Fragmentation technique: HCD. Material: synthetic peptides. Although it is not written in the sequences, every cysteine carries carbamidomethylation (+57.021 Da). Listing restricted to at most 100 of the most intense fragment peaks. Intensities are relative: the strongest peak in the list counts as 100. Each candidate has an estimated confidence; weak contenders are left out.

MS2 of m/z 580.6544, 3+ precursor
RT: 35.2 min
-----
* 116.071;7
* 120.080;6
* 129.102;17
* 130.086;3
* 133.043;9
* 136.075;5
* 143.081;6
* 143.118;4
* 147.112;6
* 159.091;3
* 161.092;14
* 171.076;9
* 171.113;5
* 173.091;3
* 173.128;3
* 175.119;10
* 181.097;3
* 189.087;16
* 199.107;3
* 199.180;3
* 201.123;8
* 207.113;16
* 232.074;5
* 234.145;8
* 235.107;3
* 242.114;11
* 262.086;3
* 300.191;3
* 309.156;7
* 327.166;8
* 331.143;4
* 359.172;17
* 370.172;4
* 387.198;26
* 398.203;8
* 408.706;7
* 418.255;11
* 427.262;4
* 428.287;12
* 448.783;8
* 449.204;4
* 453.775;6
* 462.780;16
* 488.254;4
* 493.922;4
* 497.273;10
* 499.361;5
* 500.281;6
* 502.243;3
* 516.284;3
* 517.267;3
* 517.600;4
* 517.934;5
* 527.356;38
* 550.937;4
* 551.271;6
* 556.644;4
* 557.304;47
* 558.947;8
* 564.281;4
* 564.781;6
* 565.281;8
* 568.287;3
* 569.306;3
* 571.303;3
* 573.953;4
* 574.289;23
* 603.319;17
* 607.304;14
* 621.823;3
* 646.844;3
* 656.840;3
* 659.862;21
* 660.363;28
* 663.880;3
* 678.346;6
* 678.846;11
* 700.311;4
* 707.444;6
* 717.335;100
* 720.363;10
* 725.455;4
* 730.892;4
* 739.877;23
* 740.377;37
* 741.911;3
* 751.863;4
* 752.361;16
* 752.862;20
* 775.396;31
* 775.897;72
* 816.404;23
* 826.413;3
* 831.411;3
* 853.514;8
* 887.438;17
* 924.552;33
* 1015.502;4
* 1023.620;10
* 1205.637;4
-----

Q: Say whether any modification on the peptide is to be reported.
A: Nope.

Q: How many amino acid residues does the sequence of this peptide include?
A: 16 residues long.

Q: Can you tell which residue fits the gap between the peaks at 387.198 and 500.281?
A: Between the peaks lies a gap of 113.083, matching leucine or isoleucine (L/I), for which the residue mass is 113.084.

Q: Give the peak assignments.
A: y_1 +R 175.119; y_3 +PD 387.198; y_4 +L 500.281; y_5 +G 557.304; y_6 +C 717.335; y_6++ 359.172; y_7 +V 816.404; y_7++ 408.706; y_8 +A 887.438; y_9 +Q 1015.502; y_11++ +PT 607.304; y_12++ +V 656.840; b_4 428.287; b_5 +V 527.356; b_7 +PT 725.455; b_8 +Q 853.514; b_8++ 427.262; b_9 +A 924.552; b_9++ 462.780; b_10 +V 1023.620; y_3-NH3 370.172; y_6-NH3 700.311; b_7-H2O 707.444; b_8-H2O++ 418.255; b_9-H2O++ 453.775; a_5 499.361; int. VSI 300.191; int. PTQ-H2O 309.156; int. PTQ 327.166; int. AVC 331.143; int. PTQA 398.203; int. PTQAV 497.273; imm(C(cam)) 133.043

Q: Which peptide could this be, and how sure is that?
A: KVSIVPTQAVCGLPDR
How sure: 0.99

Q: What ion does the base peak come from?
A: The m/z 717.335 peak is y_6, meaning the last 6 residues (CGLPDR), charge 1+.

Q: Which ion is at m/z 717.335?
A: The signal at m/z 717.335 corresponds to y_6, namely the last 6 residues (CGLPDR), charge 1+.

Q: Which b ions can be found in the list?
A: b4, b5, b7, b8, b9 and b10.

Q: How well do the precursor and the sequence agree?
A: The error is +0.8 ppm, given a calculated m/z of 580.6539.